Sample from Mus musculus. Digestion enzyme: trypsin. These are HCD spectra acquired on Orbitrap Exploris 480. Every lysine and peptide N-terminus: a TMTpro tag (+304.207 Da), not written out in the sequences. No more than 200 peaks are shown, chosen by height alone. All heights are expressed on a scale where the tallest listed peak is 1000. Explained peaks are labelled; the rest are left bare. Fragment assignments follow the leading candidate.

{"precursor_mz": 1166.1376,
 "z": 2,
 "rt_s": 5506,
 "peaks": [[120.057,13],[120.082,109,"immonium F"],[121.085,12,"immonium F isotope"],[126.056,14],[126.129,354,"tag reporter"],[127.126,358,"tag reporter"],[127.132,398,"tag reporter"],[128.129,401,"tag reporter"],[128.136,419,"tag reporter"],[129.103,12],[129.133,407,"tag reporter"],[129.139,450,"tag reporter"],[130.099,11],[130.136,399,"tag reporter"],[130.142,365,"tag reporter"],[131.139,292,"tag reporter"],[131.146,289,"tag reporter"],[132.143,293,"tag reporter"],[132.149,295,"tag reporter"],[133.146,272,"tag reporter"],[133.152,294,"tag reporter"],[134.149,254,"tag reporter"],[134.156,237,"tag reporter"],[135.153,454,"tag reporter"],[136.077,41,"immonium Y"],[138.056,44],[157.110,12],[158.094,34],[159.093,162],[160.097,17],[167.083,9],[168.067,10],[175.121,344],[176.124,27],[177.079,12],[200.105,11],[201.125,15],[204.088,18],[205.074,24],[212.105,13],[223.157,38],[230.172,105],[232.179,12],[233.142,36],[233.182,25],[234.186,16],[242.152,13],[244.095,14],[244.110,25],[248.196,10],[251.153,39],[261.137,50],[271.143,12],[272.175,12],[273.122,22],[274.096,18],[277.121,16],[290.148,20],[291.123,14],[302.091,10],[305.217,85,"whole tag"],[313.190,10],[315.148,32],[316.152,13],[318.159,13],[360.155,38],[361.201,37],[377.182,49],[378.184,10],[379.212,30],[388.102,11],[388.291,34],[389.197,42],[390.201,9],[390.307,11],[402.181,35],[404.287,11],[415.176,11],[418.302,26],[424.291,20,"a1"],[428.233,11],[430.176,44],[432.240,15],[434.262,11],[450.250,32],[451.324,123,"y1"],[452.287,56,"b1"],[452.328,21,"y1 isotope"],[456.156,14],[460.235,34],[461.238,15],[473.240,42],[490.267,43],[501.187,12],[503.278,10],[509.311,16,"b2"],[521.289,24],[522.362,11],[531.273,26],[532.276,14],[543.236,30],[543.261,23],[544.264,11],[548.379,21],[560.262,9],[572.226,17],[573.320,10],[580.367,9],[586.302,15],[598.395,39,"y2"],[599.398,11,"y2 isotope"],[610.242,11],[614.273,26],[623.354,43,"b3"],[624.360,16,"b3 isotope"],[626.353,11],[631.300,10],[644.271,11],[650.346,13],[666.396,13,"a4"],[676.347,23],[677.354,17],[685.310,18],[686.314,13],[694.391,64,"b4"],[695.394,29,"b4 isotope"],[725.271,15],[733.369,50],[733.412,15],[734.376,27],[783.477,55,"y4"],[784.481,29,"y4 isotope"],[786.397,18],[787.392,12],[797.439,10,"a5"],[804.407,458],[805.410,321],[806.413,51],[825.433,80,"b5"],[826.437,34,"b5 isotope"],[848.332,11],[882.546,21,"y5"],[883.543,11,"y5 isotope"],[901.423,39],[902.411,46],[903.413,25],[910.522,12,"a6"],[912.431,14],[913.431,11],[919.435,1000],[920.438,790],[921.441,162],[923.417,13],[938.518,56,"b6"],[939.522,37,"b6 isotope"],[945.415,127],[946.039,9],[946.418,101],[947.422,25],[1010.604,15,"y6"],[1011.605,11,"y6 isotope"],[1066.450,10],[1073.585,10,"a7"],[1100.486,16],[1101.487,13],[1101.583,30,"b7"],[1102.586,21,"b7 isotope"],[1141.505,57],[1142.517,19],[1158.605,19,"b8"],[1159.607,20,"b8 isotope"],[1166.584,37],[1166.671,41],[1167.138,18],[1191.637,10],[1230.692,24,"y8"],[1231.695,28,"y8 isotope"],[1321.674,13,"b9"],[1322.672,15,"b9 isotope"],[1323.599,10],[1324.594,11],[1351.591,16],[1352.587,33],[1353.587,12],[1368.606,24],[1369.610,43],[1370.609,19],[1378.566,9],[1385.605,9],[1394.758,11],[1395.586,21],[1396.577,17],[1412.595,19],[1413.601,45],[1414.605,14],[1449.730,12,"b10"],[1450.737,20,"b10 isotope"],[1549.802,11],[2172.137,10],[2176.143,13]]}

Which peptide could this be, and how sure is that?
1. FGNAMLYGYQVGQFK - very high, 99%

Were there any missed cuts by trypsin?
None were missed.